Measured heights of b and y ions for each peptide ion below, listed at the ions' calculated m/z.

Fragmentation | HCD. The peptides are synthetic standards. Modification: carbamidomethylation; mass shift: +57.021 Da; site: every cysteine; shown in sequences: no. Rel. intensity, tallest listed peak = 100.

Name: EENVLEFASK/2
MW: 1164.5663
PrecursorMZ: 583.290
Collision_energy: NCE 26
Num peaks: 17
147.113 3 y1
234.145 10 y2
259.092 12 b2
305.182 10 y3
373.135 10 b3
397.226 1 y7++
452.250 22 y4
472.204 5 b4
581.293 43 y5
585.288 1 b5
694.377 100 y6
714.330 1 b6
793.445 13 y7
861.399 1 b7
907.488 26 y8
932.436 1 b8
1036.531 1 y9

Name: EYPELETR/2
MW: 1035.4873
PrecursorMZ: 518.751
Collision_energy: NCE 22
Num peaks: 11
175.119 1 y1
276.167 4 y2
293.113 7 b2
372.698 100 y6++
405.209 6 y3
454.230 1 y7++
518.293 8 y4
632.293 1 b5
647.336 4 y5
744.389 33 y6
761.335 1 b6

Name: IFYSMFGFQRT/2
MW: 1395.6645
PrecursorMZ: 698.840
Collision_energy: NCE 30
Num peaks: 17
120.066 4 y1
261.160 76 b2
276.167 9 y2
404.225 10 y3
424.223 10 b3
443.716 2 y7++
511.255 8 b4
551.294 8 y4
568.763 7 y9++
608.315 53 y5
642.296 6 b5
642.298 6 y10++
755.383 93 y6
886.424 50 y7
973.456 79 y8
1136.519 100 y9
1283.588 18 y10

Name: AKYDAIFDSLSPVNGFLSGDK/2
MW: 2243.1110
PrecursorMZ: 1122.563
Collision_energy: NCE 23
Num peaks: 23
319.161 13 y3
406.193 27 y4
478.230 30 b4
519.277 8 y5
549.267 14 b5
662.351 64 b6
723.367 22 y7
809.419 28 b7
837.410 20 y8
924.446 71 b8
1011.478 14 b9
1022.997 14 y19++
1033.531 100 y10
1049.510 24 b20++
1120.563 84 y11
1124.562 73 b10
1211.594 70 b11
1233.647 15 y12
1320.679 45 y13
1407.715 7 b13
1435.706 15 y14
1521.758 14 b14
1582.775 41 y15

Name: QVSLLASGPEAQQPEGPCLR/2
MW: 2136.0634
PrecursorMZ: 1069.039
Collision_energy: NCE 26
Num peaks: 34
175.119 7 y1
228.134 6 b2
288.203 1 y2
315.166 5 b3
428.250 12 b4
541.334 17 b5
545.286 11 y4
602.308 23 y5
612.372 18 b6
691.330 3 y12++
699.404 12 b7
719.841 4 y13++
731.350 3 y6
756.425 8 b8
763.357 4 y14++
798.875 6 y15++
828.403 100 y7
855.417 4 y16++
911.959 5 y17++
955.475 13 y18++
956.462 26 y8
982.520 4 b10
1053.557 6 b11
1084.520 16 y9
1155.557 11 y10
1181.616 6 b12
1309.675 22 b13
1381.653 36 y12
1438.674 39 y13
1525.706 36 y14
1535.770 3 b15
1596.744 26 y15
1709.828 5 y16
1962.959 1 b19

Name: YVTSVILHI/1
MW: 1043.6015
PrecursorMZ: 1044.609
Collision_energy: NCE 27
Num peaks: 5
269.161 71 y2
382.245 79 y3
495.329 41 y4
663.371 34 b6
913.514 100 b8